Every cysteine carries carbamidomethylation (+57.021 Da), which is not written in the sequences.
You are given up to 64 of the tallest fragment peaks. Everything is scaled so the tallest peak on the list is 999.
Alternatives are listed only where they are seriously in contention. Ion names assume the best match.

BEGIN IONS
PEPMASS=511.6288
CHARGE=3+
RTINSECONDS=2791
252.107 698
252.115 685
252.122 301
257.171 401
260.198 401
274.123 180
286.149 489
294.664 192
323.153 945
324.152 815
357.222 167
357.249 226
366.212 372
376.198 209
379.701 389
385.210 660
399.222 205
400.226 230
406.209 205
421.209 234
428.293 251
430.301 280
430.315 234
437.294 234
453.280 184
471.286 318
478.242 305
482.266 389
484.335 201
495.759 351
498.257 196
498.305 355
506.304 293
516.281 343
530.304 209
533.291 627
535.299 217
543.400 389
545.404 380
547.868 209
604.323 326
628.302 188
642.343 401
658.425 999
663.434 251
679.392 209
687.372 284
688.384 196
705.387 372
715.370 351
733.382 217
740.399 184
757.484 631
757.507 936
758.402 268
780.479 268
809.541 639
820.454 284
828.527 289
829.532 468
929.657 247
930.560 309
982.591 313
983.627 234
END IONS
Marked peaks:
252.11 → b2
260.20 → y2
323.15 → b3
379.70 → b8-18^2
385.21 → internal VDIG
430.30 → y4
495.76 → b10^2
533.29 → b5
543.40 → y5
604.32 → b6
658.43 → y6
687.37 → b7-18
757.48 → y7
758.40 → b8-18
828.53 → y8
982.59 → y10-18
Hits: {"NHAPIATAVDIGILK": "near certain"}
Elemental formula: C69H117N19O20; Calculated mass: 1531.8722 Da; Share of listed intensity explained: 34%; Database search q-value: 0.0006; From protein: ATP synthase epsilon chain, chloroplastic (atpE, P09468); Protein positions: 36-50; Neutral mass: 1531.865 Da; Specificity: one end was not made by the enzyme; Residues whose order the peaks leave open: N1-H2, P4-I5, G12-I13, L14-K15

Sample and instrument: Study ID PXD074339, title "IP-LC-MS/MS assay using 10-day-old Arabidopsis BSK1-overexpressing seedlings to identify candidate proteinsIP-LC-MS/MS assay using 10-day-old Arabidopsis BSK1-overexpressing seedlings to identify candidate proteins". In terms of species, the sample is from Arabidopsis thaliana. Sample details: material: seedlings; time: 10 days; extract: anti-GFP immunoprecipitation. The sample was digested using trypsin. Acquisition: CID on timsTOF Pro.